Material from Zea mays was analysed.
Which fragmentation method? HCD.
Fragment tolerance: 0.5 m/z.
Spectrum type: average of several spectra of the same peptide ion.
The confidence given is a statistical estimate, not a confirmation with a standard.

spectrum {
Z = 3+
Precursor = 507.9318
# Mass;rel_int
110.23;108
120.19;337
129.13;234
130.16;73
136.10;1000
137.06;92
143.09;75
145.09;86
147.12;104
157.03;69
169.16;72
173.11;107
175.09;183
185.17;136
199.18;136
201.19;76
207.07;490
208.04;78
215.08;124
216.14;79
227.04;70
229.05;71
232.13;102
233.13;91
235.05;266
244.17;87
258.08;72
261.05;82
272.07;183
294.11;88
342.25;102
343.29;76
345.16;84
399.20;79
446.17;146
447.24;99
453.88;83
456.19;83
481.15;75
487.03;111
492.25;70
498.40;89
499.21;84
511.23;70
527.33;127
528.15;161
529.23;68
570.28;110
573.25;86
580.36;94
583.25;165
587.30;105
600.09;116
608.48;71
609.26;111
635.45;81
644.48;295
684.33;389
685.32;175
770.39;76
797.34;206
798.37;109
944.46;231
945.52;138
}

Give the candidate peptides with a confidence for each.
YAAGSQFITHTIGR
Posterior probability: 99%
Alternative assignments: none

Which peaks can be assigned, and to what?
| m/z | ion |
|---|---|
| 136.10 | imm. Y |
| 207.07 | a2 |
| 684.33 | y6 |
| 120.19 | imm. F |
| 644.48 | y12^2 |
| 235.05 | b2 |
| 944.46 | y8 |
| 797.34 | y7 |
| 175.09 | y1 |
| 685.32 | y6 isotope |
| 583.25 | y5 |
| 446.17 | y4 |
| 945.52 | y8 isotope |
| 215.08 | y2-17 |
| 609.26 | y11^2 |
| 798.37 | y7 isotope |
| 232.13 | y2 |
| 580.36 | y10^2 or b11-18^2 |
| 345.16 | y3 |
| 635.45 | y12-18^2 |
| 399.20 | y7^2 |
| 157.03 | y1-18 |

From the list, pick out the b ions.
b2.